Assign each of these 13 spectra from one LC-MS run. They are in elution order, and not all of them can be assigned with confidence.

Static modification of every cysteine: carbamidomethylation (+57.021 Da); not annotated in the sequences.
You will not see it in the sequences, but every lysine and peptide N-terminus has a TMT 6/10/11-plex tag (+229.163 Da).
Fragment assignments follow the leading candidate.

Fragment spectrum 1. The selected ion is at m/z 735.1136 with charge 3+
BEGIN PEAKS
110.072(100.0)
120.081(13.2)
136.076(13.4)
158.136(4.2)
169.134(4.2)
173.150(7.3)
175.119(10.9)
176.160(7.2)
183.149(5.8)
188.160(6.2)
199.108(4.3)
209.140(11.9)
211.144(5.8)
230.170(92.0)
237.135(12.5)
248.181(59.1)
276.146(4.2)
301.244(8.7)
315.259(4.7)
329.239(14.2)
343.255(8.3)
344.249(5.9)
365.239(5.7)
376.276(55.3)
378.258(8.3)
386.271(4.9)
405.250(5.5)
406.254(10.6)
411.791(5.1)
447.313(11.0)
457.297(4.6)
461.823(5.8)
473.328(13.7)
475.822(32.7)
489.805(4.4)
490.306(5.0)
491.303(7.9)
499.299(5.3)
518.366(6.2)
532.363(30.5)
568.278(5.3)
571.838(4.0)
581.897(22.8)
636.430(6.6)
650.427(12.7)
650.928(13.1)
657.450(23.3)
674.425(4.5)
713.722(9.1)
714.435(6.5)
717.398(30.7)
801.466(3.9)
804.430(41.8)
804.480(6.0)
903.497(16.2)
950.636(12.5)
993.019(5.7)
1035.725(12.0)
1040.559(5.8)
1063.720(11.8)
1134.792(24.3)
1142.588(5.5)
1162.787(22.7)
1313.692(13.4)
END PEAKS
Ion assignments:
376.276  y1
491.303  y2
717.398  y4
804.430  y5
903.497  y6
1040.559  y7
386.271  b1
411.791  b5^2+
950.636  b6
475.822  b6^2+
1063.720  b7
532.363  b7^2+
1162.787  b8
581.897  b8^2+
650.427  b9^2+
1035.725  a7
1134.792  a8
183.149  PL-CO internal
209.140  VH-CO internal
211.144  PL internal
237.135  VH internal
110.072  imm. H
230.170  cleaved tag
650.928  b9^2+ 13C
Leading candidate: RPLILQLVHVSPEDK isolated at M+1
Match confidence: 0.90
Elemental formula: C95[13C]8H174N24[15N]2O26; Protein: Dynamin-1-like protein (Dnm1l, Q8K1M6); Residues: 61-75; Taxon: Mus musculus

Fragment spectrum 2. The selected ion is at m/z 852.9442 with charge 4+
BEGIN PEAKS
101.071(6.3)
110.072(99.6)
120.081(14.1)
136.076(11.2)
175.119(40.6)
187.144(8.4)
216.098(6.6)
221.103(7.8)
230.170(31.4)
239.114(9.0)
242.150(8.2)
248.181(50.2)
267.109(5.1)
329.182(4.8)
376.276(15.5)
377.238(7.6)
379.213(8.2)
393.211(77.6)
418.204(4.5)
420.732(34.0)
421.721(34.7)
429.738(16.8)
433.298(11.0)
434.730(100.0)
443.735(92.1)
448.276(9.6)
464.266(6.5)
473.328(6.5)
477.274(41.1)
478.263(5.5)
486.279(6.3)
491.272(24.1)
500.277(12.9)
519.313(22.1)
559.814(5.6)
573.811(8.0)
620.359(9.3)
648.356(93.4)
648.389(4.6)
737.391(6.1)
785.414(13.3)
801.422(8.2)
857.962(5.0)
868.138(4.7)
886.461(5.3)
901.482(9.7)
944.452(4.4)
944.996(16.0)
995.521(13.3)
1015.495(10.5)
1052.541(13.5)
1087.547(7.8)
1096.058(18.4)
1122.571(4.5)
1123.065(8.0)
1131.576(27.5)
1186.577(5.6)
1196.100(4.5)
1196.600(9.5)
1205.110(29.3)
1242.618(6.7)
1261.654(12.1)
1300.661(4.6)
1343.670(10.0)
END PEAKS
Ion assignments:
175.119  y1
418.204  y3
737.391  y13^2+
801.422  y14^2+
857.962  y15^2+
901.482  y16^2+
944.996  y17^2+
995.521  y18^2+
1052.541  y19^2+
1096.058  y20^2+
1131.576  y21^2+
1205.110  y22^2+
1261.654  y23^2+
377.238  b1
448.276  b2
519.313  b3
648.356  b4
785.414  b5
393.211  b5^2+
886.461  b6
443.735  b6^2+
500.277  b7^2+
573.811  b8^2+
944.452  y8-NH3
1015.495  y9-NH3
1242.618  y11-NH3
1343.670  y12-NH3
1087.547  y20-NH3^2+
1122.571  y21-H2O^2+
1196.100  y22-H2O^2+
1196.600  y22-NH3^2+
434.730  b6-H2O^2+
491.272  b7-H2O^2+
620.359  a4
216.098  NT internal
221.103  HT-H2O internal
239.114  HT internal
242.150  LQ internal
267.109  EH internal
329.182  SLQ internal
101.071  imm. Q
110.072  imm. H
120.081  imm. F
230.170  cleaved tag
1123.065  y21-H2O^2+ 13C
Leading candidate: FAAEHTIFASNTSSLQITNIANATTRQDR isolated at M+1
Match confidence: 0.99
Elemental formula: C143[13C]4H236N43[15N]O49; Protein: Hydroxyacyl-coenzyme A dehydrogenase, mitochondrial (Hadh, Q61425); Residues: 137-165; Taxon: Mus musculus

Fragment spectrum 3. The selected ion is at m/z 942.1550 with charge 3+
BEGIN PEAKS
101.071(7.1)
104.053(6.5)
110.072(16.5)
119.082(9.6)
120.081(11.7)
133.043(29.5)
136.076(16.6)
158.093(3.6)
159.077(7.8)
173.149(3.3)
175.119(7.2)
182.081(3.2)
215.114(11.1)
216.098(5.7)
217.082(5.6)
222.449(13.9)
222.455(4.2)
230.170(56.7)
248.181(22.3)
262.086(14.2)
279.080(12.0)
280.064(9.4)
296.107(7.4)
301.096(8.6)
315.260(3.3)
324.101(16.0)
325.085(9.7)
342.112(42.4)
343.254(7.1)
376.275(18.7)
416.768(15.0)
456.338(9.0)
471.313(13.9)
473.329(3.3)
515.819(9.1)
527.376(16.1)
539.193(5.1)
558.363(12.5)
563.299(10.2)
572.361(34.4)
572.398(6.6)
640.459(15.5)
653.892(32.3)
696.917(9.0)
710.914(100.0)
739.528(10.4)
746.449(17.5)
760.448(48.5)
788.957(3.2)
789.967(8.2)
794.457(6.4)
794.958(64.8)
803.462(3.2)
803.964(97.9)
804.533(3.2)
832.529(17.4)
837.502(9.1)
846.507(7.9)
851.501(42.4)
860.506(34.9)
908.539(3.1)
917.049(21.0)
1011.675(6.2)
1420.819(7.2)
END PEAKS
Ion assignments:
182.081  y1
342.112  y2
832.529  b4
416.768  b4^2+
515.819  b6^2+
572.361  b7^2+
653.892  b8^2+
1420.819  b9
710.914  b9^2+
760.448  b10^2+
803.964  b11^2+
860.506  b12^2+
917.049  b13^2+
324.101  y2-H2O
539.193  y5-H2O
794.958  b11-H2O^2+
851.501  b12-H2O^2+
908.539  b13-NH3^2+
804.533  a4
159.077  TG internal
216.098  TGG internal
217.082  DT internal
262.086  TC internal
104.053  imm. M
133.043  imm. C(cam)
136.076  imm. Y
230.170  cleaved tag
Leading candidate: STGKPTLYNVSLIMSDTGGTCY isolated at M+1
Match confidence: 0.99
Elemental formula: C117[13C]8H201N27[15N]2O40S2; Protein: Immunoglobulin heavy constant mu (Ighm, P01872); Residues: 433-454; Taxon: Mus musculus

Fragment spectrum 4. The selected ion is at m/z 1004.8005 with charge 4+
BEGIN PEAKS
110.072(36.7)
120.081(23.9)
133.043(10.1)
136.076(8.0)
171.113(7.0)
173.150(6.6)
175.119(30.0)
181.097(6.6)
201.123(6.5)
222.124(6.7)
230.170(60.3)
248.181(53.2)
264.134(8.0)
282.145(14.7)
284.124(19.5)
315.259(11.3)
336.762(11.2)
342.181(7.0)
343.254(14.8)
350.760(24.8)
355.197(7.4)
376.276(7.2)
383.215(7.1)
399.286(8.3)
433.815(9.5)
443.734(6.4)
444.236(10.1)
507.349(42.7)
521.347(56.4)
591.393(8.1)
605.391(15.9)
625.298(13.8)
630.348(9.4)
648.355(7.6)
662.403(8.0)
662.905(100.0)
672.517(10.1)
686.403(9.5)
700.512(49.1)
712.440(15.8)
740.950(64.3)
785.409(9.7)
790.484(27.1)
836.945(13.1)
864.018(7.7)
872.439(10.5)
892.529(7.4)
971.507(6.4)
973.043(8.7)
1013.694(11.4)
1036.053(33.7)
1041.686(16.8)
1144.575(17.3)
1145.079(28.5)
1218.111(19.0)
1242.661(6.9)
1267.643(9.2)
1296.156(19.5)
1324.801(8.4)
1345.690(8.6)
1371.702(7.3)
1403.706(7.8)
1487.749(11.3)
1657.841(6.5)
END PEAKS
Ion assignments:
175.119  y1
630.348  y11^2+
836.945  y15^2+
1036.053  y19^2+
1144.575  y21^2+
1218.111  y22^2+
1267.643  y23^2+
1296.156  y24^2+
1345.690  y25^2+
1657.841  y31^2+
343.254  b1
700.512  b2
350.760  b2^2+
399.286  b3^2+
1041.686  b5
521.347  b5^2+
605.391  b7^2+
1324.801  b8
662.905  b8^2+
712.440  b9^2+
740.950  b10^2+
790.484  b11^2+
864.018  b12^2+
892.529  b13^2+
785.409  y6-NH3
872.439  y7-NH3
971.507  y8-NH3
1242.661  y11-NH3
1371.702  y12-NH3
315.259  a1
672.517  a2
1013.694  a5
171.113  VA internal
201.123  TV internal
284.124  PAD internal
342.181  PPF internal
355.197  AVSP internal
625.298  PPFPAD internal
120.081  imm. F
133.043  imm. C(cam)
230.170  cleaved tag
1145.079  y21^2+ 13C
Leading candidate: LKPPFPADVGVFGCPTTVANVETVAVSPTICRR isolated at M+2
Match confidence: 0.90
Elemental formula: C174[13C]8H295N45[15N]2O50S2; Protein: NADH dehydrogenase [ubiquinone] flavoprotein 1, mitochondrial (Ndufv1, Q91YT0); Residues: 225-257; Taxon: Mus musculus

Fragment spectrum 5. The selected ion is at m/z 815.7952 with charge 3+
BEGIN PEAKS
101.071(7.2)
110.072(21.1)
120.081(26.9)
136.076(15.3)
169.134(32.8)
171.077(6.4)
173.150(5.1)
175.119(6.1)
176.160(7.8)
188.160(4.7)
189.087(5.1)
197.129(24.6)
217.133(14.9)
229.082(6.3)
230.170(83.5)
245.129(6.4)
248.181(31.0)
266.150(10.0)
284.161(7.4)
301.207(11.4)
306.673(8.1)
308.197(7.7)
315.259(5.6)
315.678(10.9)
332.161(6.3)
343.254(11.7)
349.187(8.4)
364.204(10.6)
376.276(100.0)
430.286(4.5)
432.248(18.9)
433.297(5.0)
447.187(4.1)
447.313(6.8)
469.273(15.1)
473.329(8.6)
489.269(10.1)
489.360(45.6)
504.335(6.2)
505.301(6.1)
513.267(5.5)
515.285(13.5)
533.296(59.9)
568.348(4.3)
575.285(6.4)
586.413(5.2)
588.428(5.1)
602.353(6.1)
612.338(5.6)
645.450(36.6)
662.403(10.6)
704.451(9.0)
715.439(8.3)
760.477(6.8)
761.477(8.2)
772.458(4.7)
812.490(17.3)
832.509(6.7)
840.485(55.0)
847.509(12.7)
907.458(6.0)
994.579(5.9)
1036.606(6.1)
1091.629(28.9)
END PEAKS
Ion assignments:
376.276  y1
489.360  y2
588.428  y3
645.450  y4
760.477  y5
847.509  y6
994.579  y7
1091.629  y8
301.207  b1
432.248  b2
533.296  b3
840.485  b6
1036.606  b8
515.285  b3-H2O
612.338  b4-H2O
505.301  a3
812.490  a6
169.134  PV-CO internal
171.077  ST-H2O internal
189.087  ST internal
197.129  PV internal
217.133  PF-CO internal
245.129  PF internal
266.150  PVS-H2O internal
284.161  PVS internal
308.197  PPL internal
332.161  PFS internal
447.187  PFSN[+0.9840] internal
513.267  PVSTQ internal
101.071  imm. Q
120.081  imm. F
230.170  cleaved tag
761.477  y5 13C
Leading candidate: AMTPPLPVSTQPFSN[+0.9840]GVLK isolated at M+2
Match confidence: 0.90
Elemental formula: C106[13C]8H185N23[15N]2O31S; Protein: A-kinase anchor protein 1, mitochondrial (Akap1, O08715); Residues: 485-503; Taxon: Mus musculus

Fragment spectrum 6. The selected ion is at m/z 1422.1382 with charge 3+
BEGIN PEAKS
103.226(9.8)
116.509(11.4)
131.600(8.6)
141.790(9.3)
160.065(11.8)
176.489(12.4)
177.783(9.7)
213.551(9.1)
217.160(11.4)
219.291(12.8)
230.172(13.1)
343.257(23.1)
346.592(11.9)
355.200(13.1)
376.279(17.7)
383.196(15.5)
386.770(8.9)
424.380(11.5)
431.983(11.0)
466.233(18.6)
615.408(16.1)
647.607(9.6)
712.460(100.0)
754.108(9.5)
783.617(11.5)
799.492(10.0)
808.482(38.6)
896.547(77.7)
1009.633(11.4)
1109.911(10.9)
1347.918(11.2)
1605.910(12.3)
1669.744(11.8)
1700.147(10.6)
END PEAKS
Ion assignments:
376.279  y1
615.408  y4
712.460  y5
799.492  y6
896.547  y7
1009.633  y8
343.257  b1
808.482  b6
1605.910  b15
383.196  VDPA internal
466.233  PPGVD internal
230.172  cleaved tag
Leading candidate: LPPGVDPAAVTSALSPEGVLSIQATPASAQAQLPSPPAAK isolated at M+1
Match confidence: 0.55
Not ruled out: something else (0.45)

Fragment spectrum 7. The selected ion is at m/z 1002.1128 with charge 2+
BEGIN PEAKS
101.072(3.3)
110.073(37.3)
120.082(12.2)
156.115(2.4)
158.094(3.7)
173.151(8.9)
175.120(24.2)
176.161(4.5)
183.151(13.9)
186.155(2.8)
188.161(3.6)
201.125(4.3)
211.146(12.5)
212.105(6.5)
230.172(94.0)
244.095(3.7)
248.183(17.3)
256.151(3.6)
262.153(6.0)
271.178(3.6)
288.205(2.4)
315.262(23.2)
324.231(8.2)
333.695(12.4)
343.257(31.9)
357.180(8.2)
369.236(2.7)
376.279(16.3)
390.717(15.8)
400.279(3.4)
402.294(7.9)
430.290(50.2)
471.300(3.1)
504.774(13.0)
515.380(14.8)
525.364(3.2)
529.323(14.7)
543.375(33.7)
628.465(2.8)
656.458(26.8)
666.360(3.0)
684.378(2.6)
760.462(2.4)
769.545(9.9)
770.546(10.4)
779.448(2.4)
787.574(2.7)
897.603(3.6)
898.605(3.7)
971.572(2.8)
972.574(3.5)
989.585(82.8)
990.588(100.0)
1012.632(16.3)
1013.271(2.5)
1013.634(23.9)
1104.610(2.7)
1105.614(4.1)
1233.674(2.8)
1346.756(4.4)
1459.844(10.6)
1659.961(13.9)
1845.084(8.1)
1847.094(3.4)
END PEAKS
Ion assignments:
175.120  y1
288.205  y2
666.360  y6
779.448  y7
989.585  y9
1104.610  y10
343.257  b1
430.290  b2
543.375  b3
656.458  b4
769.545  b5
897.603  b6
1012.632  b7
158.094  y1-NH3
271.178  y2-NH3
971.572  y9-H2O
525.364  b3-H2O
315.262  a1
402.294  a2
515.380  a3
628.465  a4
183.151  PI-CO internal
201.125  SI internal
211.146  PI internal
244.095  QD internal
324.231  PIL internal
357.180  LQD internal
471.300  PILF internal
101.072  imm. Q
120.082  imm. F
230.172  cleaved tag
770.546  b5 13C
898.605  b6 13C
972.574  y9-H2O 13C
990.588  y9 13C
1013.634  b7 13C
1105.614  y10 13C
Leading candidate: LSIILQDPILFSGSIR isolated at M+2
Match confidence: 0.85
Not ruled out: something else (0.15)
Elemental formula: C90[13C]4H158N21[15N]O25; Protein: ATP-binding cassette sub-family C member 9 (Abcc9, P70170); Residues: 1386-1401; Taxon: Mus musculus

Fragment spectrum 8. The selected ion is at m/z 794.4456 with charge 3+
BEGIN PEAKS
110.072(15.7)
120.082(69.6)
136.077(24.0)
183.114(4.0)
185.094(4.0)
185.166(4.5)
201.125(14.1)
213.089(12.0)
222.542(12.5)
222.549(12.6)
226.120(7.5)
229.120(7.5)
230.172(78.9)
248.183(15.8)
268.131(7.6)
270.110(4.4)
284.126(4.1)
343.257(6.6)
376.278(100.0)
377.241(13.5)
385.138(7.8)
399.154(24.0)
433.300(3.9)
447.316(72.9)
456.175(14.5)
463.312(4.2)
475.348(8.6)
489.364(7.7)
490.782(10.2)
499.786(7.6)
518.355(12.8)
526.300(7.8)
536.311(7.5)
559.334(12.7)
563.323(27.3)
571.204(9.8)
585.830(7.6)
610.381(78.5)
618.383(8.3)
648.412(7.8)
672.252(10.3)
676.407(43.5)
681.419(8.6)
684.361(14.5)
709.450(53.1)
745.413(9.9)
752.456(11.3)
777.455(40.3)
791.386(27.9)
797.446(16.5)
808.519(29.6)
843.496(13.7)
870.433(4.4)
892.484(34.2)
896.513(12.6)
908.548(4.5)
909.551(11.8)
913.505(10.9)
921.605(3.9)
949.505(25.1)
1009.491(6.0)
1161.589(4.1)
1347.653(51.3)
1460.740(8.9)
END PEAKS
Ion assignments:
376.278  y1
447.316  y2
610.381  y3
709.450  y4
808.519  y5
921.605  y6
377.241  b1
563.323  b2
676.407  b3
777.455  b4
892.484  b5
949.505  b6
1161.589  b8
1347.653  b10
1460.740  b11
648.412  a3
185.094  PD-CO internal
201.125  DI-CO internal
213.089  PD internal
229.120  DI internal
270.110  N[+0.9840]GP internal
284.126  PDA internal
385.138  N[+0.9840]GPD internal
399.154  PDAD internal
120.082  imm. F
136.077  imm. Y
230.172  cleaved tag
Leading candidate: FWITN[+0.9840]GPDADILVVYAK
Match confidence: 0.99
Elemental formula: C108[13C]8H175N21[15N]2O30; Protein: Isovaleryl-CoA dehydrogenase, mitochondrial (Ivd, Q9JHI5); Residues: 195-211; Taxon: Mus musculus

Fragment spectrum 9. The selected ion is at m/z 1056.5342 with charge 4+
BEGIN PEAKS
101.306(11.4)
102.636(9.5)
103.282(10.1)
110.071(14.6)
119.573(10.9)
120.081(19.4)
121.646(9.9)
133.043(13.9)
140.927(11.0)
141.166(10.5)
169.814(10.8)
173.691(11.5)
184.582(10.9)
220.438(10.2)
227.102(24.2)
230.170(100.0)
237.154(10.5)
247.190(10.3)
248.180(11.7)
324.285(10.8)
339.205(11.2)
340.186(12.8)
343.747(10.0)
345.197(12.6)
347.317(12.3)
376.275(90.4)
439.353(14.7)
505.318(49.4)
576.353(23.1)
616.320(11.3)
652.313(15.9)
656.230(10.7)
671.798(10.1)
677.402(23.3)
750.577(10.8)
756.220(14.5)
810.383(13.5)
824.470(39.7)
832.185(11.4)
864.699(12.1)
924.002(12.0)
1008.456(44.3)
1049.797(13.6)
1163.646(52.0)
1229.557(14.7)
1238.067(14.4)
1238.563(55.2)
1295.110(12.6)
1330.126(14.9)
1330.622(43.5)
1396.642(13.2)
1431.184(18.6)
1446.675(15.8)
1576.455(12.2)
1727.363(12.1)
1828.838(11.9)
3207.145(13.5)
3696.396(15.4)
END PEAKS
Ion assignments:
376.275  y1
505.318  y2
576.353  y3
677.402  y4
339.205  y4^2+
824.470  y5
1163.646  y8
345.197  b1
652.313  b4
810.383  b6
1008.456  b15^2+
1238.067  b19^2+
1330.126  b21^2+
1229.557  b19-NH3^2+
340.186  PEL internal
120.081  imm. F
133.043  imm. C(cam)
230.170  cleaved tag
1238.563  b19^2+ 13C
1330.622  b21^2+ 13C
Leading candidate: DSYGASSPWCDYQLRPNFTIAMVVAPELFTAEK isolated at M+1
Match confidence: 0.75
Not ruled out: DSYGASSPWCDYQLRPN[+0.9840]FTIAMVVAPELFTAEK (0.10)
Either deamidation, or the instrument picked a heavier isotope.
Protein: Glycogen debranching enzyme (Agl, F8VPN4); Residues: 1364-1396; Taxon: Mus musculus

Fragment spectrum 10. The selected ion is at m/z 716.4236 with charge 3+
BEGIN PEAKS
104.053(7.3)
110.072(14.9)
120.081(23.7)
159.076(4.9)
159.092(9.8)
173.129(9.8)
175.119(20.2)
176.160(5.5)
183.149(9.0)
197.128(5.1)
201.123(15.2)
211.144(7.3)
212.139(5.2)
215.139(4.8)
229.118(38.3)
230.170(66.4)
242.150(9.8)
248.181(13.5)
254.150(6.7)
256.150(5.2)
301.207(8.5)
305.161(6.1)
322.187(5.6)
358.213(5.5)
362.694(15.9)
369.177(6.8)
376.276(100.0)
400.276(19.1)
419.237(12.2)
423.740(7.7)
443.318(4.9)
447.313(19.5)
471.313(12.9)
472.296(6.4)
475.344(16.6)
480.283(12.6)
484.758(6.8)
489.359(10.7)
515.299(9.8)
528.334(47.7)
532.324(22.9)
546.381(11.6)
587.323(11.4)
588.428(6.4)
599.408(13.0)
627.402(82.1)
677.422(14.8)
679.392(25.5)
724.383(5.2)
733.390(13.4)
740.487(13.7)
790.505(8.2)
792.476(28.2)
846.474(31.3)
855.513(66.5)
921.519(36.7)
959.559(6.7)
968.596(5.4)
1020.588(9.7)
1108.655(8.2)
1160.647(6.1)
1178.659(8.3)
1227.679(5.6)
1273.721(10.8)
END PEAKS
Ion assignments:
175.119  y1
322.187  y2
532.324  y4
679.392  y5
792.476  y6
921.519  y7
1020.588  y8
1178.659  y10
301.207  b1
400.276  b2
471.313  b3
528.334  b4
627.402  b5
740.487  b6
855.513  b7
968.596  b8
305.161  y2-NH3
515.299  y4-NH3
1160.647  y10-H2O
1273.721  y11-H2O
1108.655  b10-H2O
443.318  a3
599.408  a5
159.076  GT internal
173.129  TV-CO internal
183.149  PI-CO internal
201.123  TV internal
211.144  PI internal
229.118  ID internal
358.213  IFP internal
120.081  imm. F
230.170  cleaved tag
Leading candidate: AVAGVIDLGTVEIFPIFR isolated at M+1
Match confidence: 0.99
Elemental formula: C99[13C]4H165N22[15N]O26; Protein: Microtubule-actin cross-linking factor 1, isoforms 1/2/3/4 (Macf1, Q9QXZ0); Residues: 1547-1564; Taxon: Mus musculus

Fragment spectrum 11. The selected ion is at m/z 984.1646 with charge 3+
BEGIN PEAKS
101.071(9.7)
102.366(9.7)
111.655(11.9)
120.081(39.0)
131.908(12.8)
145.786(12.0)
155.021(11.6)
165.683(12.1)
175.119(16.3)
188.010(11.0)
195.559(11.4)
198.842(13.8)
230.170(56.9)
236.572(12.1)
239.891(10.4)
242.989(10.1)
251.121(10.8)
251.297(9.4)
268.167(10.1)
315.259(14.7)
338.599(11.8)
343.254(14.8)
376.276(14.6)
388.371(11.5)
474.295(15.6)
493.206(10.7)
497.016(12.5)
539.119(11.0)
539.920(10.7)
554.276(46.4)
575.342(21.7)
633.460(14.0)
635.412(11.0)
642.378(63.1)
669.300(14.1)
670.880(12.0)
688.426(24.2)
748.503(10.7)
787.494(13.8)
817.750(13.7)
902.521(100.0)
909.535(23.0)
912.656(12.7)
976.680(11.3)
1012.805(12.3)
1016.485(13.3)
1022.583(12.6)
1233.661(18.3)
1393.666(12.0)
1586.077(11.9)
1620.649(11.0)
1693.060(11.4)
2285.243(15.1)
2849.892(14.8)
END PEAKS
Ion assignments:
175.119  y1
554.276  y4
669.300  y5
1016.485  y8
343.254  b1
474.295  b2
575.342  b3
688.426  b4
787.494  b5
902.521  b6
315.259  a1
101.071  imm. Q
120.081  imm. F
230.170  cleaved tag
Leading candidate: IMTLVDPN[+0.9840]GQGTVTFQSFIDFMTR isolated at M+2
Match confidence: 0.50
Not ruled out: IMTLVDPNGQGTVTFQ[+0.9840]SFIDFMTR isolated at M+2 (0.35); something else (0.15)
Protein: Alpha-actinin-2 (Actn2, Q9JI91); Residues: 797-820; Taxon: Mus musculus

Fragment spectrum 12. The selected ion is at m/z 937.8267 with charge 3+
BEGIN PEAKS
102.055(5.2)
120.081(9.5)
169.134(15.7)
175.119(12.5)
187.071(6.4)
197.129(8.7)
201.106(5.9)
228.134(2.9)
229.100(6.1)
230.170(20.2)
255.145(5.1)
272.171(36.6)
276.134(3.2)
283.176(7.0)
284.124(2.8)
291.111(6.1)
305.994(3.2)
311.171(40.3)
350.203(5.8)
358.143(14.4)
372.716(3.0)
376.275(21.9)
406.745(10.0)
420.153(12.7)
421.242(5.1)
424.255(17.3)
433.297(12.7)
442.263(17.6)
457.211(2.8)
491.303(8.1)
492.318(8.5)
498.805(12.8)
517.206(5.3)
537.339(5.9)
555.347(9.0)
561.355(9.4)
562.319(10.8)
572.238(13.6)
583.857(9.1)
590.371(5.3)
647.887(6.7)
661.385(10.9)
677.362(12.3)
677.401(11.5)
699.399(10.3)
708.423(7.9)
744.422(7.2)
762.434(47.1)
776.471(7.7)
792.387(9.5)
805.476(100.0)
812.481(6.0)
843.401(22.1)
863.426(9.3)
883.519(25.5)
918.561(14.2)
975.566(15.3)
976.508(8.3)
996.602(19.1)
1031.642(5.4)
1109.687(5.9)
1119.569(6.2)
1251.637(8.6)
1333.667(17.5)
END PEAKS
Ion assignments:
175.119  y1
272.171  y2
677.362  y5
792.387  y6
863.426  y7
976.508  y8
1251.637  y10
562.319  b3
661.385  b4
762.434  b5
1119.569  b8
1333.667  b10
255.145  y2-NH3
744.422  b5-H2O
358.143  PME internal
457.211  PMEV internal
572.238  PMEVD internal
102.055  imm. E
120.081  imm. F
230.170  cleaved tag
Leading candidate: FGQVTPMEVDILFQLADLYEPR isolated at M+1
Match confidence: 0.99
Elemental formula: C127[13C]4H201N28[15N]O37S; Protein: Electrogenic aspartate/glutamate antiporter SLC25A13, mitochondrial (Slc25a13, Q9QXX4); Residues: 261-282; Taxon: Mus musculus

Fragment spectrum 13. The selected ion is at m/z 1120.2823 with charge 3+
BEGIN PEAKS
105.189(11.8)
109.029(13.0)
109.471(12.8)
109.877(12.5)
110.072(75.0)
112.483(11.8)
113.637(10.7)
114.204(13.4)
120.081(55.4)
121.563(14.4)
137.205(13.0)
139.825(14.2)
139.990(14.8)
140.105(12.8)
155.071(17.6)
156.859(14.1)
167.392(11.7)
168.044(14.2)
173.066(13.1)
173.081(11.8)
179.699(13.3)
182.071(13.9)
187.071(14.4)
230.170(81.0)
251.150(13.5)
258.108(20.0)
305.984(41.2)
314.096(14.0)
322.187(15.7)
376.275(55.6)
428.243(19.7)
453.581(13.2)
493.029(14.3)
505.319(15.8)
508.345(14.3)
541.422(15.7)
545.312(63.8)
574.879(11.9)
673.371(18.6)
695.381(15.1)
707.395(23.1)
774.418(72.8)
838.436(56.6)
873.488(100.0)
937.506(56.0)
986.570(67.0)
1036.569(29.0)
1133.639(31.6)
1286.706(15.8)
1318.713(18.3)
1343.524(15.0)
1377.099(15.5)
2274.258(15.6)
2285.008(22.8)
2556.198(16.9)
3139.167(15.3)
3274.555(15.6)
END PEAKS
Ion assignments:
376.275  y1
505.319  y2
707.395  y4
838.436  y5
937.506  y6
1036.569  y7
1286.706  y9
545.312  b3
673.371  b4
774.418  b5
873.488  b6
986.570  b7
1133.639  b8
1318.713  b10
187.071  GE internal
251.150  HL internal
258.108  AGE internal
322.187  IAH internal
110.072  imm. H
120.081  imm. F
230.170  cleaved tag
Leading candidate: LSDQTVLFQGAGEAALGIAHLVVMAMEK isolated at M+1
Match confidence: 0.99
Elemental formula: C144[13C]8H251N35[15N]2O43S2; Protein: NADP-dependent malic enzyme (Me1, P06801); Residues: 292-319; Taxon: Mus musculus

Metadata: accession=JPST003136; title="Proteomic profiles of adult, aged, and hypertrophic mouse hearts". Sample origin: Mus musculus. The study examines how protein isoform usage in the mouse heart changes with age and with isoproterenol-induced pathological hypertrophy, compared with the fetal gene program. Adult and aged mice of both sexes received saline or isoproterenol by osmotic pump for 7 or 14 days. Left ventricle proteomes were multiplexed with TMT 10-plex. Recorded for this sample: strain: C57BL/6J; material: heart left ventricle. Protein digestion was performed with trypsin. The instrument was Q Exactive, and the fragmentation method was HCD.